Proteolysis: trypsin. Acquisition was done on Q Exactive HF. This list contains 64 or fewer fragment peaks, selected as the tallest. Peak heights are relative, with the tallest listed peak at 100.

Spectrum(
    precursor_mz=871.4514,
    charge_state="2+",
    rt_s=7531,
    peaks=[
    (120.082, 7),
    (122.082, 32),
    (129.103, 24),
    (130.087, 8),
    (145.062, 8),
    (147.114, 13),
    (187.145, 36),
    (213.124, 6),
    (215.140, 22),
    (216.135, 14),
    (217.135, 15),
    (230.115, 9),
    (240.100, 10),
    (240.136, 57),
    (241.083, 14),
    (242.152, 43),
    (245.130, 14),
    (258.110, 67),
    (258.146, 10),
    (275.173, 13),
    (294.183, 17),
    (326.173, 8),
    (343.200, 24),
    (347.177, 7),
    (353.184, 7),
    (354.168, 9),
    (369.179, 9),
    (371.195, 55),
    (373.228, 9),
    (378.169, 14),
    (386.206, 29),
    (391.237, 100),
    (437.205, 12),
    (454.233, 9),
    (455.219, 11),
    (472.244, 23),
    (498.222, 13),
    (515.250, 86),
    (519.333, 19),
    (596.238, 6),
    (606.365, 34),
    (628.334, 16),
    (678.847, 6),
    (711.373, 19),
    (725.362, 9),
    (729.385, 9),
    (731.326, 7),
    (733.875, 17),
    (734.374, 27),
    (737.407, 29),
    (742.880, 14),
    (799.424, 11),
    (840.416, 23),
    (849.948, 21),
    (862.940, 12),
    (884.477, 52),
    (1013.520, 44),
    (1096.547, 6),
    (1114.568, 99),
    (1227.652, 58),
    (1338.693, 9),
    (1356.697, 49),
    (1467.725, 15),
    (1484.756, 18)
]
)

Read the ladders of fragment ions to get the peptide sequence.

Neutral mass 1740.888 Da (precursor m/z 871.4514, 2+).

y series from the C-terminal end, starting value H2O + H+ (19.018):
y1 147.114: +128.096 = K
y2 294.183: +147.069 = F
y3 391.237: +97.054 = P
y4 519.333: +128.096 = K
y5 606.365: +87.032 = S
y6 737.407: +131.042 = M
y7 884.477: +147.070 = F
y8 1013.520: +129.043 = E
y9 1114.568: +101.048 = T
y10 1227.652: +113.084 = L/I
y11 1356.697: +129.045 = E
y12 1484.756: +128.059 = Q
Remainder from the last y ion to MH+: 257.14 = perhaps E + K, or R + T (order unknown)

b ladder, read from the N-terminal end, beginning with a proton (1.007):
b 145.062: +144.055 = perhaps G + S (order unknown)
b 258.146: +113.084 = L/I
b 386.206: +128.060 = Q
b 515.250: +129.044 = E
b 628.334: +113.084 = L/I
b 729.385: +101.051 = T

These steps get as far as [144.055]LQELTEFMSKPFK, leaving the gaps open. L stands for leucine or isoleucine, which have the same mass.

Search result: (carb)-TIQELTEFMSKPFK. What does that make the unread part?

144.055: (carb)-T, 144.053 by calculation
Whole peptide: calculated 1740.876 Da, measured 1740.888.

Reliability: 0.90
Interpreted peaks: 147.114: y(1); 294.183: y(2); 391.237: y(3); 519.333: y(4); 606.365: y(5); 737.407: y(6); 884.477: y(7); 1013.520: y(8); 1114.568: y(9); 1227.652: y(10); 1356.697: y(11); 678.847: y(11)^2+; 1484.756: y(12); 742.880: y(12)^2+; 799.424: y(13)^2+; 145.062: b(1); 258.146: b(2); 386.206: b(3); 515.250: b(4); 628.334: b(5); 729.385: b(6); 129.103: y(1)-H2O; 130.087: y(1)-NH3; 373.228: y(3)-H2O; 1096.547: y(9)-H2O; 1338.693: y(11)-H2O; 1467.725: y(12)-NH3; 733.875: y(12)-H2O^2+; 734.374: y(12)-NH3^2+; 240.136: b(2)-H2O; 369.179: b(3)-NH3; 498.222: b(4)-NH3; 711.373: b(6)-H2O; 840.416: b(7)-H2O; 862.940: precursor-NH3^2+; 187.145: internal LT-CO; 215.140: internal LT; 216.135: internal SK; 217.135: internal PF-CO; 230.115: internal QE-CO; 240.100: internal QE-H2O; 242.152: internal IQ; 245.130: internal PF; 258.110: internal QE; 347.177: internal MSK; 353.184: internal IQE-H2O; 371.195: internal IQE; 378.169: internal TEF; 472.244: internal QELT; 120.082: Imm-F